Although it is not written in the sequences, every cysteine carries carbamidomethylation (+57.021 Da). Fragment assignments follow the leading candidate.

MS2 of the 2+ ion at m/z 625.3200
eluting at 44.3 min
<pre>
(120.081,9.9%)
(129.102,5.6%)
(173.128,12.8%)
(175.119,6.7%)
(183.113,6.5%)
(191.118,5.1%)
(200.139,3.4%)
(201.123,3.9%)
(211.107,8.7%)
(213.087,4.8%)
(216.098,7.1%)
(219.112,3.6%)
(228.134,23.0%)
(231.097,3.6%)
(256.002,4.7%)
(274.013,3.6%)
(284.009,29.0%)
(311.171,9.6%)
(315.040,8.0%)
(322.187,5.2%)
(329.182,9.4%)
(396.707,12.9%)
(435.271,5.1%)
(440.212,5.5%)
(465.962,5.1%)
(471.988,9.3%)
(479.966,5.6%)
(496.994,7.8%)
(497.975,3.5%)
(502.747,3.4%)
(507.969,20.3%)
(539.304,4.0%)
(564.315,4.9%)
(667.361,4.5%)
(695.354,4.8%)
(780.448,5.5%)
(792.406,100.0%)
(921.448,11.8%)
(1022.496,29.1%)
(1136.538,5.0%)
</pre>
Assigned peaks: 120.081: imm(F), 175.119: y1+, 200.139: a2+, 211.107: b2-NH3+, 213.087: internal TE-H2O, 216.098: internal NT, 228.134: b2+, 231.097: internal TE, 311.171: b3-H2O+, 322.187: y2+, 329.182: b3+, 396.707: y6++, 435.271: y3+, 440.212: b4-H2O+, 502.747: y8-H2O++, 564.315: y4+, 695.354: y5+, 792.406: y6+, 921.448: y7+, 1022.496: y8+, 1136.538: y9+
Rank 1: LNTEPMEIFR (confidence 0.90)
Backbone bonds with an ion: 9 of 9 | Taxon: Homo sapiens | Neutral mass: 1248.625 Da

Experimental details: The sample was prepared from Homo sapiens. Fragmentation was done with HCD.